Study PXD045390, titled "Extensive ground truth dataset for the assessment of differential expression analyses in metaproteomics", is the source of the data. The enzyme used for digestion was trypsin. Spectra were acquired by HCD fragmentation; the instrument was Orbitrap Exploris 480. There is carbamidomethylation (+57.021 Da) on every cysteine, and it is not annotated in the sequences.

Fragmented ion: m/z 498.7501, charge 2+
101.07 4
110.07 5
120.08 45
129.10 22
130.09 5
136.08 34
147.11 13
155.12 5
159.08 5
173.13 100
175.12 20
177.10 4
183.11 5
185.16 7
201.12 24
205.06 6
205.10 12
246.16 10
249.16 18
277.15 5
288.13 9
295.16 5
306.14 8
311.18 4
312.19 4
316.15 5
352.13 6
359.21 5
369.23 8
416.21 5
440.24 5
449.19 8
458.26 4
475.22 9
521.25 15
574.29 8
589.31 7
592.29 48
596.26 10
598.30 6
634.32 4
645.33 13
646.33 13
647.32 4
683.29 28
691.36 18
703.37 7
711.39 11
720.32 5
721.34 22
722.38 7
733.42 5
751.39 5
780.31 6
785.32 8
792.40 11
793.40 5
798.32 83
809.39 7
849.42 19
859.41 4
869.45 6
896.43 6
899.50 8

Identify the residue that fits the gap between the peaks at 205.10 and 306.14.
The residue mass of threonine (T) is 101.05, which matches the gap of 101.04.

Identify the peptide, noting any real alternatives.
FGTVASQMR - high

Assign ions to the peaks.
{"175.12": "y1", "521.25": "y4", "592.29": "y5", "691.36": "y6", "792.40": "y7", "849.42": "y8", "205.10": "b2", "306.14": "b3", "416.21": "y8-H2O(2+)", "288.13": "b3-H2O", "177.10": "a2", "101.07": "immonium Q", "120.08": "immonium F"}
Looks chimeric with: SLDSFNCR [z=2] - b2 201.12, b3 316.15, y3 449.19, y4 596.26, y5 683.29, y6 798.32